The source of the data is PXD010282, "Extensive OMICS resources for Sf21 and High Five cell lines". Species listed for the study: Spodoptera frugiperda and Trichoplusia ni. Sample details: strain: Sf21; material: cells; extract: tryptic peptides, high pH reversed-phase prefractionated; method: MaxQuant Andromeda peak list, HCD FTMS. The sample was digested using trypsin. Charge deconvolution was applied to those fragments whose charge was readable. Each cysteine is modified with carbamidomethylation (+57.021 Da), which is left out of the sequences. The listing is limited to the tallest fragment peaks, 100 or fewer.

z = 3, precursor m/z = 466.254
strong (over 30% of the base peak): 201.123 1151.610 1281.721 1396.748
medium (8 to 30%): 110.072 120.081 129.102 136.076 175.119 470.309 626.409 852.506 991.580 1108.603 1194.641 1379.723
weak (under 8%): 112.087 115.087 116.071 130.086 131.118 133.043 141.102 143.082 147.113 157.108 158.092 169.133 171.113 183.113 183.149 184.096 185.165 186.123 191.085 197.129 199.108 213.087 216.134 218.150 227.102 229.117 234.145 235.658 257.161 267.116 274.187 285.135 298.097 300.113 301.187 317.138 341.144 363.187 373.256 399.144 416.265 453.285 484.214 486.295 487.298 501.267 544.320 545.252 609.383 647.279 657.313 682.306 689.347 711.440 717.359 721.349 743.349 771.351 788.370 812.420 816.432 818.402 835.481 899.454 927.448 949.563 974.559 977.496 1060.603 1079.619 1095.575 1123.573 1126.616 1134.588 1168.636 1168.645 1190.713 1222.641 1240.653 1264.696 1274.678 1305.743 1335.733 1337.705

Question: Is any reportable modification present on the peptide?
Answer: No, there is none to report.

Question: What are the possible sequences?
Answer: DLCRPERPVVR
ID confidence: 99%

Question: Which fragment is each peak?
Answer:
ion	m/z
immonium R-17	112.087
immonium C(cam)	133.043
y1-18	157.108
y1-17	158.092
int(PV-28)	169.133
y1	175.119
int(PV)	197.129
int(PE-28)	199.108
a2	201.123
int(PE)	227.102
b2	229.117
y4^2+	235.658
y2-17	257.161
y2	274.187
int(CR)	317.138
y3	373.256
y4-17	453.285
y4	470.309
b4	545.252
y5-17	609.383
y5	626.409
a6	743.349
b6	771.351
y7-17	835.481
y7	852.506
a7	899.454
b7	927.448
y8-17	991.580
a9	1095.575
b9	1123.573
y9-17	1151.610
y9	1168.636
a10	1194.641
b10	1222.641
y10-17	1264.696
y10	1281.721
p	1396.748

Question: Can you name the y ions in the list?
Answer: y1, y2, y3, y4, y5, y7, y9 and y10.

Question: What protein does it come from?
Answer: Trithorax group protein osa isoform X1 (LOC118277936, A0A9R0DGX0, Spodoptera frugiperda), residues 1575 to 1585; the same sequence is also encoded elsewhere (other genes: 2).

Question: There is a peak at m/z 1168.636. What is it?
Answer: m/z 1168.636 corresponds to y9, i.e. the last 9 residues (CRPERPVVR), charge 1+.

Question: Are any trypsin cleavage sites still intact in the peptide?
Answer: No.